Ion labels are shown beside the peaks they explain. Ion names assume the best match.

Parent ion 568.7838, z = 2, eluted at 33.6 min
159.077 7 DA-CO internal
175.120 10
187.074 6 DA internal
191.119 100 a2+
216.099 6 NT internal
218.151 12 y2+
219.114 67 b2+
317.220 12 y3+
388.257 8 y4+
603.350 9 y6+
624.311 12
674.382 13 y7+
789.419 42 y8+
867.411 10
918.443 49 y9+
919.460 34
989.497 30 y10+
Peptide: FAEDANTAVAK
Certainty: 99%
Theoretical neutral mass: 1135.5510 Da; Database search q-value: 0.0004; From protein: Phosphoglycerate kinase (PGK1, B8BXW2); Position in protein: 262-272; Observed mass: 1135.553 Da

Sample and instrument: Sample conditions: organism: Thalassiosira pseudonana; strain: CCMP1335; material: whole cells; treatment: cobalt added (no zinc); time: log phase; medium: EDTA-buffered trace metal seawater medium. Digested with trypsin. What were the spectra measured on? Q Exactive.